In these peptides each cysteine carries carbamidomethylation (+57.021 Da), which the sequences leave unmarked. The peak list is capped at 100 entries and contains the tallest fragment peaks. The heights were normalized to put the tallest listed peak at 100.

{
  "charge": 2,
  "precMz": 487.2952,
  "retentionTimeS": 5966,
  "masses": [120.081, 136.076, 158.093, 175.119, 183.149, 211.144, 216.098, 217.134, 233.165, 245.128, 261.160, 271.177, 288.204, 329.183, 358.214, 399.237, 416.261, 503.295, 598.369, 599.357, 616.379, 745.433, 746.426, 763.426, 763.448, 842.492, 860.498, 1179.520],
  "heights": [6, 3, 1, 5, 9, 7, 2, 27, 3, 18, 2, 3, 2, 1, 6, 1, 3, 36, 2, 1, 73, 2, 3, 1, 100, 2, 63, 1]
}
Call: LPFLSQIR (very strong)
Modifications: none
Calculated mass: 972.5757 Da
Error: +0.2 ppm
Matched intensity: 99%
Bonds covered: 7 of 7
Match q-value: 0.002
Protein match: Cytochrome c oxidase subunit 2 (COII, D8WYI2)
Location: 141-148
Observed mass: 972.576 Da
Peptide ends: one end was not made by the enzyme
Interpreted peaks: [(120.081, "Imm-F"), (158.093, "y1-NH3"), (175.119, "y1"), (183.149, "a2"), (211.144, "b2"), (216.098, "SQ internal"), (217.134, "PF-CO internal"), (233.165, "FL-CO internal"), (245.128, "PF internal"), (261.160, "FL internal"), (271.177, "y2-NH3"), (288.204, "y2"), (329.183, "LSQ internal"), (358.214, "b3"), (399.237, "y3-NH3"), (416.261, "y3"), (503.295, "y4"), (598.369, "y5-H2O"), (599.357, "y5-NH3"), (616.379, "y5"), (745.433, "y6-H2O"), (746.426, "y6-NH3"), (763.448, "y6"), (842.492, "y7-H2O"), (860.498, "y7")]

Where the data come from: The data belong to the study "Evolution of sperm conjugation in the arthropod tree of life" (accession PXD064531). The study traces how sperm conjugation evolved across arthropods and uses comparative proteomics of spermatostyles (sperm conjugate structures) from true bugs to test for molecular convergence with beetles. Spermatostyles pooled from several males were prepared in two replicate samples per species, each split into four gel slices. Spermatostyles microdissected from seminal vesicles, sperm removed, solubilised in Laemmli buffer, separated by SDS-PAGE into 4 slices, in-gel trypsin digestion; nanoLC C18 90 min gradient on Orbitrap Fusion Lumos, data-dependent top-20 CID MS/MS. Sample details: organism: Lepyronia quadrangularis; material: spermatostyles (pooled from several males); extract: SDS-PAGE gel slice, in-gel tryptic digest; fraction: gel slice 3. For digestion, trypsin was used. Data were collected on Orbitrap Fusion Lumos.